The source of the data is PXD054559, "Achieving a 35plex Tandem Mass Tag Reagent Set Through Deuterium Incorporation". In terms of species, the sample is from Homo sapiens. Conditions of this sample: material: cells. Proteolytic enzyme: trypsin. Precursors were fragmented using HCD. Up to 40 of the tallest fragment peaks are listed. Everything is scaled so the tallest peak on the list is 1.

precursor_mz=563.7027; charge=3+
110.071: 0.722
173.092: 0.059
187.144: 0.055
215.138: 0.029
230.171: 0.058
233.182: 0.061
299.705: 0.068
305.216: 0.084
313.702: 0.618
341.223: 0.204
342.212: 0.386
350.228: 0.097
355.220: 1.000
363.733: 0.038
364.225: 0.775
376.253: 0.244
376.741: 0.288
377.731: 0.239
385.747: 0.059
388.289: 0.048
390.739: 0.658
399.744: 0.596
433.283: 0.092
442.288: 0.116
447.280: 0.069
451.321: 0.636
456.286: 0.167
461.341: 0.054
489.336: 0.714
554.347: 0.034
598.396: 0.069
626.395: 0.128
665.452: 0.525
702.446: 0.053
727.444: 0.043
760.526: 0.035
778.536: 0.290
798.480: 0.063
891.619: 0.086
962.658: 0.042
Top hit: (tmtpro)-AIHTAILTLK(tmtpro)
Match confidence: confident, 99%
PTMs: a TMTpro tag on the N-terminus and a TMTpro tag on K10
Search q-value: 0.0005
Protein match: Proteasome subunit alpha type-2 (PSMA2, P25787)
Protein positions: 187-196
Precursor neutral mass: 1688.086 Da
Specificity: one end was not made by the enzyme
Stretches of unproven order: T8-L9
Explained peaks: 355.22 b_4-18^2; 364.23 b_4^2; 110.07 imm H; 489.34 b_2; 390.74 b_5-18^2; 451.32 y_1; 313.70 b_3^2; 399.74 b_5^2; 665.45 y_3; 778.54 y_4; 376.25 b_1; 456.29 b_6^2; 626.40 b_3; 891.62 y_5; 305.22 intact tag; 447.28 b_6-18^2; 598.40 a_3; 798.48 b_5; 173.09 internal TA; 187.14 internal LT-28; 461.34 a_2; 727.44 b_4; 962.66 y_6; 760.53 y_4-18; 554.35 b_8-18^2; 215.14 internal LT